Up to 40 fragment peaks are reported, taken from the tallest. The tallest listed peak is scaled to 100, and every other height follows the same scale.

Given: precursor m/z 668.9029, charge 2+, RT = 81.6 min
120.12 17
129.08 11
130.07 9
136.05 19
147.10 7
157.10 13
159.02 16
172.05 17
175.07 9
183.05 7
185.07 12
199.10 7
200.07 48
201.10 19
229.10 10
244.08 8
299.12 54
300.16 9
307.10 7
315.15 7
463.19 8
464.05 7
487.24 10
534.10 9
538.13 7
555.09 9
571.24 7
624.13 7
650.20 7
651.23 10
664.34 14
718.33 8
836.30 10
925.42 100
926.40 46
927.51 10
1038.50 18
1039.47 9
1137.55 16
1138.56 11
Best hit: [Carbamidomethyl]-AAVIPLLDLAQR (good, 85%)
PTMs: carbamidomethylation on the N-terminus | Formula: C60H105N17O17 | Monoisotopic mass: 1335.7874 Da | Precursor error: +2.8 ppm | Explained intensity: 61% | Taxon: Exaiptasia diaphana | Measured neutral mass: 1335.791 Da | Order not shown by the fragments: P5-D8, L9-Q11
Fragment annotation:
129.08	b1
157.10	y1-H2O
172.05	a2
175.07	y1
183.05	b2-NH3
200.07	b2
299.12	b3
463.19	y8++
487.24	y4
718.33	b7-NH3
925.42	y8
926.40	y8 isotope
1038.50	y9
1039.47	y9 isotope
1137.55	y10
1138.56	y10 isotope

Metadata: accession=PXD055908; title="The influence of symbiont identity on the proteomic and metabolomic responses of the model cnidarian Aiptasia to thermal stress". The sample is from Exaiptasia diaphana. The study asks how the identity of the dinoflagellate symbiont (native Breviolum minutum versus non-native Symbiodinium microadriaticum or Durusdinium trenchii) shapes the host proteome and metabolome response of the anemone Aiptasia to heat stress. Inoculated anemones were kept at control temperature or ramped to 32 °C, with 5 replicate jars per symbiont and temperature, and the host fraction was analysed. The sample: material: host tissue fraction (symbionts removed). Proteins were subjected to digestion with trypsin. Fragmentation by HCD; spectra measured on Orbitrap Fusion Lumos. Fragment tolerance: 0.5 m/z.